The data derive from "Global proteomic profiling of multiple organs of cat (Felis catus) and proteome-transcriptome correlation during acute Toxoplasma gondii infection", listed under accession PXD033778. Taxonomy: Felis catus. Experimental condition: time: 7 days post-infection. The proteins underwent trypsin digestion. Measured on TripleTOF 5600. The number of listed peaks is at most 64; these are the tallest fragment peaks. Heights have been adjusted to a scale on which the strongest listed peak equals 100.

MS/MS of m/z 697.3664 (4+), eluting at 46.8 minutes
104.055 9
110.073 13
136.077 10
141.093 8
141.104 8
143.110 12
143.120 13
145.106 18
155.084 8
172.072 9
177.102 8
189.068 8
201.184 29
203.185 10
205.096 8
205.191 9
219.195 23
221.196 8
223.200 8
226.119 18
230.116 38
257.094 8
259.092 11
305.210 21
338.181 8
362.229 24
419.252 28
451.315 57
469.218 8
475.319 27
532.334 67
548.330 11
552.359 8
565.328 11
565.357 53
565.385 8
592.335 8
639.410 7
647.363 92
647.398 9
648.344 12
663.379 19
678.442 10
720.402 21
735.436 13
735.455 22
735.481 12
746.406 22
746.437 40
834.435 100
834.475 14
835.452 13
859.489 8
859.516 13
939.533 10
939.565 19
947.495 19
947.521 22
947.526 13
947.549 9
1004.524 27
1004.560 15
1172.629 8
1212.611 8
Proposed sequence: (itraq8)-GIGMGNIGPAGMGMEGIGFGINK(itraq8), 99%
Mods: an iTRAQ 8-plex tag on the N-terminus and an iTRAQ 8-plex tag on K23
Chemical formula: C107[13C]14H200N32[15N]2O34S3
Monoisotopic mass: 2785.4539 Da
Precursor error: -6.2 ppm
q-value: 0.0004
Organism: Felis catus
Neutral mass: 2785.436 Da
Peak annotations: Imm-M (104.055), internal GPA (226.119), tag ion (305.210), b1+ (362.229), y1+ (451.315), b2+ (475.319), b3+ (532.334), y2-NH3+ (548.330), y2+ (565.357), b4+ (663.379), y3+ (678.442), b5+ (720.402), y4+ (735.455), b6+ (834.435), y6+ (939.565), b7+ (947.526), b8+ (1004.560), b10+ (1172.629), b11-NH3+ (1212.611)